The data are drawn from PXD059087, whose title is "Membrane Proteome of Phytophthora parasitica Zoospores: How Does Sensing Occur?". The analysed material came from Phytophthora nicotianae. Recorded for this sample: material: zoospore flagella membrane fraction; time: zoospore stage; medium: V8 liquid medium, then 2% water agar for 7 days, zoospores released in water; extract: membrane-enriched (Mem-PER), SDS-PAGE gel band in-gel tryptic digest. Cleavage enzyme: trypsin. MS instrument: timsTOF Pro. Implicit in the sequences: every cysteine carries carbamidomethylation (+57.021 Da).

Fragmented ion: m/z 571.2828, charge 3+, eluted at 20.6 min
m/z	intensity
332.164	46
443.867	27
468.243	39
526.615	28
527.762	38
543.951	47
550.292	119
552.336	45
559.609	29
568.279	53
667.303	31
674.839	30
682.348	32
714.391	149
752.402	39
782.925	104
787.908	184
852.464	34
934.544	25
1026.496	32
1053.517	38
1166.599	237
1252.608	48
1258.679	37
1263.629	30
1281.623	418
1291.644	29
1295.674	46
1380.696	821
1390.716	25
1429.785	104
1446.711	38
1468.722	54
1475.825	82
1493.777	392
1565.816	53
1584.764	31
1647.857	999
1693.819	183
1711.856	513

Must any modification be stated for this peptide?
Yes, this peptide carries oxidation on M1.

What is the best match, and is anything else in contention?
M[+15.9949]ALVDLSDHYPVHAK (0.90)

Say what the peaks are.
- b3, 332.164
- y6, 714.391
- y9, 1053.517
- y10, 1166.599
- y11-18, 1263.629
- y11, 1281.623
- y12, 1380.696
- y13, 1493.777
- parent, 1711.856